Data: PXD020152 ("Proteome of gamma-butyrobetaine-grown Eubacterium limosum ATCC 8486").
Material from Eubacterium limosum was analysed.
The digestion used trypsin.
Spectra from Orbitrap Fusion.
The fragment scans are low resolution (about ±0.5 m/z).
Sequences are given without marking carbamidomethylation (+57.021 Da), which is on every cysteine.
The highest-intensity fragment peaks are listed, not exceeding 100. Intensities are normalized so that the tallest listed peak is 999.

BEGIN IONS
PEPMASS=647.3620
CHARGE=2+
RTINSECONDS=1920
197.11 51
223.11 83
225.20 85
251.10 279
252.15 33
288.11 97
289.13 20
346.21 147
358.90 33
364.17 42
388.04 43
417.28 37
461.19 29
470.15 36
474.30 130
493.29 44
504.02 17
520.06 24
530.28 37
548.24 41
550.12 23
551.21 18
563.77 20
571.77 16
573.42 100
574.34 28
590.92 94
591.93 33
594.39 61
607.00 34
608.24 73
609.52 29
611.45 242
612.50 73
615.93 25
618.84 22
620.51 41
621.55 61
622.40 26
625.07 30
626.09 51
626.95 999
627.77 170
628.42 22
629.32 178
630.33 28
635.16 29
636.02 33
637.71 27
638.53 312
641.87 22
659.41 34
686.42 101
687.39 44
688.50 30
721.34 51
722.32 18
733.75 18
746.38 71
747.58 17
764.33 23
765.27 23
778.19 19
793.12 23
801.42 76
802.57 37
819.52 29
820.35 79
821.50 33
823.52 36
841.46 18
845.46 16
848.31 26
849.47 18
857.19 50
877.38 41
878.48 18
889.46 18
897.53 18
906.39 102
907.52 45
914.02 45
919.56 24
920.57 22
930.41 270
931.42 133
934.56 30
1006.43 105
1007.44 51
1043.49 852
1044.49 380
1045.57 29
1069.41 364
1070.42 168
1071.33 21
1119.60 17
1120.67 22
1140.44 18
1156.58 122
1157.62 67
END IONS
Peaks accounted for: {"288.11": "y2 +IR", "417.28": "y3 +E", "474.30": "y4 +G", "573.42": "y5 +V", "686.42": "y6 +I", "801.42": "y7 +D", "930.41": "y8 +E", "1043.49": "y9 +I", "1156.58": "y10 +L", "251.10": "b2 +HL", "364.17": "b3 +I", "493.29": "b4 +E", "608.24": "b5 +D", "721.34": "b6 +I", "820.35": "b7 +V", "877.38": "b8 +G", "1006.43": "b9 +E", "346.21": "b3-H2O", "223.11": "a2", "638.53": "precursor-H2O^2", "574.34": "y5 iso1", "687.39": "y6 iso1", "722.32": "b6 iso1", "802.57": "y7 iso1", "821.50": "b7 iso1", "878.48": "b8 iso1", "931.42": "y8 iso1", "1007.44": "b9 iso1", "1044.49": "y9 iso1", "1157.62": "y10 iso1"}
Peptide call: HLIEDIVGEIR (high, 99%)
Modified residues: none
Molecular formula: C57H96N16O18
Monoisotopic mass: 1292.7089 Da
Intensity explained: 48%
Bond coverage: 9 of 10
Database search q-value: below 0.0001
Precursor neutral mass: 1292.709 Da